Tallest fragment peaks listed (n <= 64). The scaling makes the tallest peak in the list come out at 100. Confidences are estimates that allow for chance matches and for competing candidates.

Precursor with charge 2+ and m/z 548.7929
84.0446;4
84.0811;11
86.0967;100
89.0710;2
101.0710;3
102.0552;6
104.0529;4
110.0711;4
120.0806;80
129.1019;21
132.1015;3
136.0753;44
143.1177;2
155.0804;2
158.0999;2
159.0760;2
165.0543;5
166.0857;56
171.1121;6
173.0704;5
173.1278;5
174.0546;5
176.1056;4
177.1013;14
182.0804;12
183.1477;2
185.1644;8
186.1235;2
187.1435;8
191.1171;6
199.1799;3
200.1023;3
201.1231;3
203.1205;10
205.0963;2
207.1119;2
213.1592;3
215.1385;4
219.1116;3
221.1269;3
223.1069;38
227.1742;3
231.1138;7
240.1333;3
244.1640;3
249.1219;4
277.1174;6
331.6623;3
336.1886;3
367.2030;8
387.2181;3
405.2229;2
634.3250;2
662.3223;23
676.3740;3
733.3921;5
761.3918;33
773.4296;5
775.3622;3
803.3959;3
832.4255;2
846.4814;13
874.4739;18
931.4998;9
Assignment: FTRQEVIGF
How sure: 99%
Calculated mass: 1095.5713 Da | Precursor mass error: -0.0 ppm | Matched intensity: 65% | Organism: Homo sapiens
Identified fragments: 84.0446 is E-H2O immonium; 86.0967 is L/I immonium; 101.0710 is Q immonium; 102.0552 is E immonium; 120.0806 is F immonium; 143.1177 is int. IG-CO; 166.0857 is y1+; 171.1121 is int. IG; 185.1644 is int. VI-CO; 205.0963 is y2-H2O+; 213.1592 is int. VI; 221.1269 is a2+; 223.1069 is y2+; 231.1138 is b2-H2O+; 249.1219 is b2+; 331.6623 is b5++; 336.1886 is y3+; 405.2229 is b3+; 634.3250 is a5+; 662.3223 is b5+; 733.3921 is a6+; 761.3918 is b6+; 846.4814 is a7+; 874.4739 is b7+; 931.4998 is b8+

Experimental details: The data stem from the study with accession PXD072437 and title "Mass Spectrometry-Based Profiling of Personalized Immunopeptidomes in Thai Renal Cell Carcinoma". The sample was taken from Homo sapiens. The sample: material: kidney tumour tissue; clinical group: renal cell carcinoma; extract: HLA class I immunopeptides (W6/32 immunoprecipitation); fraction: 4. The peptides were analyzed without enzymatic digestion. The measurements were made on Q Exactive HF.